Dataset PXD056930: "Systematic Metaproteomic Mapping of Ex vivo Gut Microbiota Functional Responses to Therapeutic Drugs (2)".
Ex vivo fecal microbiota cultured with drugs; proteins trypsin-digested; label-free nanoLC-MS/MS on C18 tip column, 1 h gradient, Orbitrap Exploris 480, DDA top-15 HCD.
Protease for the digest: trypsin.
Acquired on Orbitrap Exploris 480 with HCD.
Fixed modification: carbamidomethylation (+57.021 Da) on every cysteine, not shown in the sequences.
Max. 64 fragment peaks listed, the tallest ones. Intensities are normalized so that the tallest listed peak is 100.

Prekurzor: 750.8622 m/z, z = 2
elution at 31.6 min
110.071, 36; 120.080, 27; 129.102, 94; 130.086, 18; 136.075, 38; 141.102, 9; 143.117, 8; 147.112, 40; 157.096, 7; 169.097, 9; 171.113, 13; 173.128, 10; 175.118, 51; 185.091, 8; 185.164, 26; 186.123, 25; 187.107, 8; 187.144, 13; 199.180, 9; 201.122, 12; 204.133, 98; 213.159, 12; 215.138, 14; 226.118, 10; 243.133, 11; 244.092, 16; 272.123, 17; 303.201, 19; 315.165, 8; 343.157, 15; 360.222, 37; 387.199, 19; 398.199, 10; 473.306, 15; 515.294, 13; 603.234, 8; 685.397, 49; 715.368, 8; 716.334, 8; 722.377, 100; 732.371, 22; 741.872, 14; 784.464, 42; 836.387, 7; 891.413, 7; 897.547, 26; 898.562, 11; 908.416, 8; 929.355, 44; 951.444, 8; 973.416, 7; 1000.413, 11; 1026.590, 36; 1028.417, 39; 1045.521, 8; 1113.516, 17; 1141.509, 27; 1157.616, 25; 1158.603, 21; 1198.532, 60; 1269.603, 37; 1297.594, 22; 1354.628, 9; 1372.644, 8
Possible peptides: {"SDRDYYEVLGVGK": "probable, 90%"}
Modifications: none; Formula: C66H101N17O23; Monoisotopic mass: 1499.7256 Da; Cleavages seen: 6 of 12; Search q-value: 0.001
Peaks accounted for: 147.112 -> y1, 204.133 -> y2, 303.201 -> y3, 360.222 -> y4, 473.306 -> y5, 929.355 -> b7, 1028.417 -> b8, 1141.509 -> b9, 1198.532 -> b10, 1297.594 -> b11, 1354.628 -> b12, 129.102 -> y1-H2O, 130.086 -> y1-NH3, 186.123 -> y2-H2O, 187.107 -> y2-NH3, 1113.516 -> a9, 1269.603 -> a11, 136.075 -> Imm-Y
Probably co-isolated: VGDAMEIVGIKPDR, charge 2, m/z 750.40; its peaks: 157.096 -> b2, 175.118 -> y1, 272.123 -> b3, 343.157 -> b4, 387.199 -> y3, 515.294 -> y4, 685.397 -> y6, 784.464 -> y7, 897.547 -> y8, 1026.590 -> y9